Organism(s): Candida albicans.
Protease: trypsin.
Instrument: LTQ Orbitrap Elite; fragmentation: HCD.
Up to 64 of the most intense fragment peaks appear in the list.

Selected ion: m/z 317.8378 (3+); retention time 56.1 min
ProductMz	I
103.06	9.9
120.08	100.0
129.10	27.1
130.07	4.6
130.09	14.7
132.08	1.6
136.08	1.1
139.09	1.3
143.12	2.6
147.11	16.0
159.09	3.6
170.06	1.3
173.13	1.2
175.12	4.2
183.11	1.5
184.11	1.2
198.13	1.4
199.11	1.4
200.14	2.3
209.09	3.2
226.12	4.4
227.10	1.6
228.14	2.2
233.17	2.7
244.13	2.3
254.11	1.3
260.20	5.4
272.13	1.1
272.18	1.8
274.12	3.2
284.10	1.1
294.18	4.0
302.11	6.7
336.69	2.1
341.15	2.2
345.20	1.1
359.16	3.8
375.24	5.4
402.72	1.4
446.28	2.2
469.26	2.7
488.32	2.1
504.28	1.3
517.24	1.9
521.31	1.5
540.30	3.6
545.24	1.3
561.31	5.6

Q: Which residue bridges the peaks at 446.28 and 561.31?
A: Observed 115.03, residue mass 115.03, matched to aspartate (D).

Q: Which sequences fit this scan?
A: FDKDWLK - 0.99

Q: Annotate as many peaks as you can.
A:
120.08	F immonium
129.10	y1-H2O
130.09	y1-NH3
147.11	y1
159.09	W immonium
244.13	DK internal
260.20	y2
274.12	DW-CO internal
302.11	DW internal
336.69	y5-NH3++
345.20	y5++
359.16	DKD internal
402.72	y6++
446.28	y3
545.24	DKDW internal
561.31	y4

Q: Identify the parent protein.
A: Genetic interactor of prohibitin 7, mitochondrial (CAALFM_C703880CA, A0A1D8PRH4), residues 127 to 133.

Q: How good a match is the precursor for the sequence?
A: From the calculated m/z, 317.8360, an error of +5.7 ppm follows.

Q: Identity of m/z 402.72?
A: Assignment for m/z 402.72: y6++, i.e. the last 6 residues (DKDWLK), charge 2+.